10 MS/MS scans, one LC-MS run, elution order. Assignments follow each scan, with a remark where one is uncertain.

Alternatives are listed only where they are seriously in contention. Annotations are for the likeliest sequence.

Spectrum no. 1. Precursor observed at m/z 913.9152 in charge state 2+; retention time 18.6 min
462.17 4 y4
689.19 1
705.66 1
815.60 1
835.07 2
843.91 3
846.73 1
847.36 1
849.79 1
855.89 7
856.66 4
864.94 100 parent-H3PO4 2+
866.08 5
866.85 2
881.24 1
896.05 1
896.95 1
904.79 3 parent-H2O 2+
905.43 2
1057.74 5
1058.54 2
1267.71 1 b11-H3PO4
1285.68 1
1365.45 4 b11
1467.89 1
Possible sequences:
  [TMT6plex]-SGS[Phospho]RPQSPSGDAESR (25%)
  [TMT6plex]-S[Phospho]GSRPQSPSGDAESR (15%)
  [TMT6plex]-SGSRPQS[Phospho]PSGDAESR (10%)
  [TMT6plex]-SGSRPQSPS[Phospho]GDAESR (10%)
  something unlisted (40%)
Too few site-determining ions to place the modification firmly.

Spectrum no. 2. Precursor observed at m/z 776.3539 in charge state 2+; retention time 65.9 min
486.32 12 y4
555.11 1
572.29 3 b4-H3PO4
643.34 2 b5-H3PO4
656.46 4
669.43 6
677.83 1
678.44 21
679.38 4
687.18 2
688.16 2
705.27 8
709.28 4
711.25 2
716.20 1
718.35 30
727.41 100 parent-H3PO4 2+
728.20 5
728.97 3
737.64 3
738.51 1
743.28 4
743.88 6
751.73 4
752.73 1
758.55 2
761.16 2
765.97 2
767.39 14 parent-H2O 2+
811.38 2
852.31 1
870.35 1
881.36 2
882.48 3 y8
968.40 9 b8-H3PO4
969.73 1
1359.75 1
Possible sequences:
  [TMT6plex]-T[Phospho]ATSASAS[Phospho]PTLR (40%)
  [TMT6plex]-TAT[Phospho]SASAS[Phospho]PTLR (20%)
  [TMT6plex]-TATS[Phospho]ASAS[Phospho]PTLR (20%)
  something unlisted (20%)
Too few site-determining ions to place the modification firmly.

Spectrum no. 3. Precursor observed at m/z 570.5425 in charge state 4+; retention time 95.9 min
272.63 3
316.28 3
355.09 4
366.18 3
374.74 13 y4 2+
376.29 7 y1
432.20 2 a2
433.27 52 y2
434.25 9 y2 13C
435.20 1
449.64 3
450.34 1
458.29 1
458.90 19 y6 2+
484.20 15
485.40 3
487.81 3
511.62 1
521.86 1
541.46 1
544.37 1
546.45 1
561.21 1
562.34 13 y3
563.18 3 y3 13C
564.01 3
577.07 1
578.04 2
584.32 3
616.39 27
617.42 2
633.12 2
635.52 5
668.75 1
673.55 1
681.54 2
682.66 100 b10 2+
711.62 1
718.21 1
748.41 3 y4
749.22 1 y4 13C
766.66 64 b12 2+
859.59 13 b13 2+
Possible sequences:
  [TMT6plex]-ETS[Phospho]PTRGEPVPAWEGK[TMT6plex] (80%)
  [TMT6plex]-ET[Phospho]SPTRGEPVPAWEGK[TMT6plex] (10%)
  [TMT6plex]-ETSPT[Phospho]RGEPVPAWEGK[TMT6plex] (10%)
Too few site-determining ions to place the modification firmly.

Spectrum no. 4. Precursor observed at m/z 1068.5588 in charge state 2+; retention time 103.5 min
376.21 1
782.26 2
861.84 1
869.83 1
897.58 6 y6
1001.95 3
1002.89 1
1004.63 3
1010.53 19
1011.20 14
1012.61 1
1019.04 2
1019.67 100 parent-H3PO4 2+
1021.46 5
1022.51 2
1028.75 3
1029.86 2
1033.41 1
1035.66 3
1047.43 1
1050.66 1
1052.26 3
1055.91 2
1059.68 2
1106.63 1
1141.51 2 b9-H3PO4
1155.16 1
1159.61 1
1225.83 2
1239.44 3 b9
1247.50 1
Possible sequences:
  [TMT6plex]-AS[Phospho]SLNENVDHSALLK[TMT6plex] (45%)
  [TMT6plex]-ASS[Phospho]LNENVDHSALLK[TMT6plex] (40%)
Too few site-determining ions to place the modification firmly.

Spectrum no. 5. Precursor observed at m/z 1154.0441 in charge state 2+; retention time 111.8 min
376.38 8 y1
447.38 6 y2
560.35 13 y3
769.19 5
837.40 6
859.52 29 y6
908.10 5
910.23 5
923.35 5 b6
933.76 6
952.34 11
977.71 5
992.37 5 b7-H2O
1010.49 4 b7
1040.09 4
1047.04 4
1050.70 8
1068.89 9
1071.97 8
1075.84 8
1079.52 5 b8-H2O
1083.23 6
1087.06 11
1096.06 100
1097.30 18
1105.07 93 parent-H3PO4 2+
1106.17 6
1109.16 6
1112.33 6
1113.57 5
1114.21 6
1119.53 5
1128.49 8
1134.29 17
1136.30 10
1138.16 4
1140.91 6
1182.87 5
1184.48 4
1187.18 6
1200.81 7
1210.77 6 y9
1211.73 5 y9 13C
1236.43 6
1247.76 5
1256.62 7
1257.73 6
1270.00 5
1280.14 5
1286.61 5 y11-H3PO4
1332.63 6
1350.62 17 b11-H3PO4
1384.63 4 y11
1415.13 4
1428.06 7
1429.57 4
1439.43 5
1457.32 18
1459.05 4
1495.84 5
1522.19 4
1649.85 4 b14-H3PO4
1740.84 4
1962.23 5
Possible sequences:
  [TMT6plex]-DSFSQESSPSS[Phospho]PSDLAK[TMT6plex] (85%)
  [TMT6plex]-DSFSQESSPS[Phospho]SPSDLAK[TMT6plex] (15%)
Too few site-determining ions to place the modification firmly.

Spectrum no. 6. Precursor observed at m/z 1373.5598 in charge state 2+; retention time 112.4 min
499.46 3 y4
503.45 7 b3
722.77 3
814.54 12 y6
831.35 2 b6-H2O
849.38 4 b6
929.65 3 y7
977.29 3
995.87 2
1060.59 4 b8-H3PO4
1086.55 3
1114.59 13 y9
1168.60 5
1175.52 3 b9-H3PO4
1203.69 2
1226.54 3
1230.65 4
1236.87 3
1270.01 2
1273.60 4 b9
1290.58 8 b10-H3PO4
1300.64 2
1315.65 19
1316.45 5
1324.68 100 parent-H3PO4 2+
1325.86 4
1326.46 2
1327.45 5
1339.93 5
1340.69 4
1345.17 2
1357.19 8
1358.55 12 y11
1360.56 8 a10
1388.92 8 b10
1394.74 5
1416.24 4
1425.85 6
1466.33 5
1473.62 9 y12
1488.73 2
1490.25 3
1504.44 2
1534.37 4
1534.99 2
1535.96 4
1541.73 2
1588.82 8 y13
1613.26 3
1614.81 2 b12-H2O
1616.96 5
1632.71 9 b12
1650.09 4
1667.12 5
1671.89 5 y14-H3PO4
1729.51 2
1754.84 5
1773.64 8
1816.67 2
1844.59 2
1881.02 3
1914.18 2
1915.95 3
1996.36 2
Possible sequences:
  [TMT6plex]-SADC[Carbamidomethyl]SVQT[Phospho]DDEDNADWEQPVR (98%)

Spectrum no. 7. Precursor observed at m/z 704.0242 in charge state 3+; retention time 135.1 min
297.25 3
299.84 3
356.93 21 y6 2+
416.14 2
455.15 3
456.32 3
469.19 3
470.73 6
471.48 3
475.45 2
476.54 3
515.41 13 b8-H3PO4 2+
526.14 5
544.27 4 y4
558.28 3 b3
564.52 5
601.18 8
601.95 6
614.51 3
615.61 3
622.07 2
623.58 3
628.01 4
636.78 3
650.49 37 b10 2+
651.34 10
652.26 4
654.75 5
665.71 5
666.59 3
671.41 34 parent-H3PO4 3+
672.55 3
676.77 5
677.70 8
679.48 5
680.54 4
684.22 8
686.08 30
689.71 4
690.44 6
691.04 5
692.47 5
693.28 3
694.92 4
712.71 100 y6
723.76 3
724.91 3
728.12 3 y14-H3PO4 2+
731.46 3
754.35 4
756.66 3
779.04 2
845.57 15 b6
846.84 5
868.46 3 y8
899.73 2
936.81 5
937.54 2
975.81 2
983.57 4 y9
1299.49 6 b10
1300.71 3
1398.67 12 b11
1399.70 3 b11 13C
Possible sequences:
  [TMT6plex]-LSQMGVT[Phospho]TDGVPAQQLR (55%)
  [TMT6plex]-LSQMGVTT[Phospho]DGVPAQQLR (40%)
Too few site-determining ions to place the modification firmly.

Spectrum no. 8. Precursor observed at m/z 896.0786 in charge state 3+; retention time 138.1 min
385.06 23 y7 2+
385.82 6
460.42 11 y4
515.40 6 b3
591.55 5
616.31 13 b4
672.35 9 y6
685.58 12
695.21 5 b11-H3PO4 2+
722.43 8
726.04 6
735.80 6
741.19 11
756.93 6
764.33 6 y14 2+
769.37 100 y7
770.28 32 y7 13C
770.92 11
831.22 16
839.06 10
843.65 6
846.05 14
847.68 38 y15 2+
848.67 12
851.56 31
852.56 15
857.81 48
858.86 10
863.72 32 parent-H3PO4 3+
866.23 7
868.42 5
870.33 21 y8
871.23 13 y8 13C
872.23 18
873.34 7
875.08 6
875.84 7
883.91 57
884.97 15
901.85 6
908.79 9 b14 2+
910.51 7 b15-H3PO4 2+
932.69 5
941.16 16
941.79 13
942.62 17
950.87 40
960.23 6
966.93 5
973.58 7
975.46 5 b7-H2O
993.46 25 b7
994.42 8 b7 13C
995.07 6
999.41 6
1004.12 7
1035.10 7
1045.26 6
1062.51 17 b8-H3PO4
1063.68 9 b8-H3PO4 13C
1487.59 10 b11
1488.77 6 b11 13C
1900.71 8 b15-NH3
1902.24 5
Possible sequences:
  [TMT6plex]-DVATS[Phospho]PIS[Phospho]PTENNTTPPDALTR (80%)
  [TMT6plex]-DVATS[Phospho]PISPT[Phospho]ENNTTPPDALTR (5%)
  something unlisted (15%)
Too few site-determining ions to place the modification firmly.

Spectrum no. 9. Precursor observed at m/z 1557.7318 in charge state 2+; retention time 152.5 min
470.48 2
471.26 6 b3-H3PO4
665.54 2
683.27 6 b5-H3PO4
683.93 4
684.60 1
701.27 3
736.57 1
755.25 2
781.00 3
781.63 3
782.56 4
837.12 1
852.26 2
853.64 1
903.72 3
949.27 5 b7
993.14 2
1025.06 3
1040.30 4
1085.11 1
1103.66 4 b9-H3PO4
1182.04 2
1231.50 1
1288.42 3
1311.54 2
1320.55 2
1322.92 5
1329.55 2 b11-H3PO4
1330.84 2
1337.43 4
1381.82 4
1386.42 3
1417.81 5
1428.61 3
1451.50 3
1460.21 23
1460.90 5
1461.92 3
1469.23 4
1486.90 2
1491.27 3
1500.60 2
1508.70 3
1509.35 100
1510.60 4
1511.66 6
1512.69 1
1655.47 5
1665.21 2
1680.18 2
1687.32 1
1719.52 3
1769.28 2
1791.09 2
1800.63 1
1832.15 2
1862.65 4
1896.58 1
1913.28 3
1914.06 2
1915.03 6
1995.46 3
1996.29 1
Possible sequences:
  [TMT6plex]-DGS[Phospho]PDAPAT[Phospho]PEK[TMT6plex]EEVAFSEYK[TMT6plex] (90%)

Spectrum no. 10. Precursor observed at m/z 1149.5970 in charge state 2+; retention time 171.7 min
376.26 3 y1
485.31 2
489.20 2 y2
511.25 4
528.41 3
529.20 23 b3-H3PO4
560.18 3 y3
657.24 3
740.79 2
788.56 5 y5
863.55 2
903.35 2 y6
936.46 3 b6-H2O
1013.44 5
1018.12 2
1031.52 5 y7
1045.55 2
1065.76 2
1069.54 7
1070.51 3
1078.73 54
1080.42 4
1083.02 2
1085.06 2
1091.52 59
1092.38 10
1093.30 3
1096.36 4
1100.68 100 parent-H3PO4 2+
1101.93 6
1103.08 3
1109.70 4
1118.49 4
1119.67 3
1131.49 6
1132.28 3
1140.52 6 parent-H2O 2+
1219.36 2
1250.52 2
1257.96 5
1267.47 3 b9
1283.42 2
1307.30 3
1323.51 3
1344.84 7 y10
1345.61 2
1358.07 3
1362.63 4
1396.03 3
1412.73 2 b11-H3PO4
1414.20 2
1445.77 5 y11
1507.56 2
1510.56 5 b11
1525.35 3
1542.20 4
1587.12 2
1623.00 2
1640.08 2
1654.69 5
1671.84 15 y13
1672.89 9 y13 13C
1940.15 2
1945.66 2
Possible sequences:
  [TMT6plex]-ETS[Phospho]PETSLIQDEVALK[TMT6plex] (90%)
  [TMT6plex]-ET[Phospho]SPETSLIQDEVALK[TMT6plex] (10%)
Too few site-determining ions to place the modification firmly.

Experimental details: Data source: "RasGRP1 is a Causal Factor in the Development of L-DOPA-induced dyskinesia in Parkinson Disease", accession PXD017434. In terms of species, the sample is from Mus musculus. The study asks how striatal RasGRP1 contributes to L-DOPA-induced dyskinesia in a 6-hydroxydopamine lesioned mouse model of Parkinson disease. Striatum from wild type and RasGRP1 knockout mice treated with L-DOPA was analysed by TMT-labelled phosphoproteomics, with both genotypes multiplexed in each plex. Sample details: material: striatum; treatment: L-DOPA; extract: phosphopeptide enrichment (Fe-NTA). Proteins were proteolysed with trypsin. Mass spectrometer Orbitrap Fusion, fragmentation CID. MS2 resolution: low (0.5 m/z tolerance).